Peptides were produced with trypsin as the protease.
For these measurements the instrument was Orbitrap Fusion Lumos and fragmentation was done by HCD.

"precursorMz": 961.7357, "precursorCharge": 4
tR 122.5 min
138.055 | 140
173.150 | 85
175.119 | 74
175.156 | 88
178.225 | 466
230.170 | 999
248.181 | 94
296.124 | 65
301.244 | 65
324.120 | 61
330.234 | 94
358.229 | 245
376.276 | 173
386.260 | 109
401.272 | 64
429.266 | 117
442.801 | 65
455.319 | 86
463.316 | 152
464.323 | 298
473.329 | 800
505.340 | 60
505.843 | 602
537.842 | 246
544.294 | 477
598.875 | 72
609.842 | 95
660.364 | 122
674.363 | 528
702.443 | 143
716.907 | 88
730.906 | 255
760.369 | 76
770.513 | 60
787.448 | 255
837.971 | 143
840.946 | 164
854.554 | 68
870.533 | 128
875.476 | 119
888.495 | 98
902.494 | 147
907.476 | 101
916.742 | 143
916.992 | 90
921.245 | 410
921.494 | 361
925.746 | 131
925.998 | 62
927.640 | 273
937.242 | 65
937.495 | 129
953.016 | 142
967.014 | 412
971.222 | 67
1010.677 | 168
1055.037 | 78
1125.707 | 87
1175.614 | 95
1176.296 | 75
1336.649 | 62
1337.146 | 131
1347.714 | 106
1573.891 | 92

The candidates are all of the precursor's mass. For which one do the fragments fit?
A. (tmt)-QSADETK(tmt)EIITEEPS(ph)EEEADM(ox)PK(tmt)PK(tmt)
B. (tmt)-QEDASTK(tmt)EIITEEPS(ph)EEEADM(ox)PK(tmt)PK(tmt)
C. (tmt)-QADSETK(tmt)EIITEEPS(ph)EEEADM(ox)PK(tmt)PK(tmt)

Answer: C, (tmt)-QADSETK(tmt)EIITEEPS(ph)EEEADM(ox)PK(tmt)PK(tmt). Matched b and y ions stand at 16 for A, 16 for B and 18 for C.

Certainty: 0.99
Identified fragments:
y1 376.276
y2 473.329
y4 927.640
y4^2+ 464.323
y5^2+ 537.842
b1 358.229
b2 429.266
b3 544.294
b5 760.369
b7^2+ 609.842
b8 1347.714
b8^2+ 674.363
b9^2+ 730.906
b10 1573.891
b10^2+ 787.448
b11^2+ 837.971
b12^2+ 902.494
b13^2+ 967.014
y2-18 455.319
y5-64 1010.677
y5-64^2+ 505.843
y6-64 1125.707
y12-98^2+ 907.476
b20-98^2+ 1336.649
a1 330.234
a2 401.272
p-98^4+ 937.242
intact tag 230.170
p-98^4+ iso1 937.495
b20-98^2+ iso1 1337.146